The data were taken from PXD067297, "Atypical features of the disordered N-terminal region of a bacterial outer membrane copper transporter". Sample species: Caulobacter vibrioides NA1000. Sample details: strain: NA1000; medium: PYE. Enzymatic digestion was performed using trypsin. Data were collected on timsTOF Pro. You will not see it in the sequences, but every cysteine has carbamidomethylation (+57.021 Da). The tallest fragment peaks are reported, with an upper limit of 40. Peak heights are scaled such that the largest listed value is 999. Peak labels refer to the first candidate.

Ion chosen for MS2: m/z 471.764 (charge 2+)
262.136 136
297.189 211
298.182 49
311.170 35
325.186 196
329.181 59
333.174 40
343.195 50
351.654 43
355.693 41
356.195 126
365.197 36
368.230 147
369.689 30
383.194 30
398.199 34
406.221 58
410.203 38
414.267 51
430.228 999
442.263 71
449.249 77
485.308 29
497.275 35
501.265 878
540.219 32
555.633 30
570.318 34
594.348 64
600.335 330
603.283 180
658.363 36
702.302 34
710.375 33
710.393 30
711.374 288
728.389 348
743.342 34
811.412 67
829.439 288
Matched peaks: 262.136 [y2] | 333.174 [y3] | 430.228 [y4] | 501.265 [y5] | 600.335 [y6] | 728.389 [y7] | 829.439 [y8] | 343.195 [b3] | 442.263 [b4] | 710.375 [y7-H2O] | 355.693 [y7-H2O^2] | 406.221 [y8-H2O^2] | 325.186 [b3-H2O] | 414.267 [a4] | 297.189 [int PAK] | 311.170 [int TQV-H2O] | 329.181 [int TQV]
Match: LTQVAPAKD
Estimated confidence: very high, 99%
Chemical formula: C41H71N11O14 | Monoisotopic mass: 941.5182 Da | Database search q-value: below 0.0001 | Source protein: OmpW family outer membrane cation channel (ompW, A0A0H3C811) | Residues: 38-46 | Order not shown by the fragments: K8-D9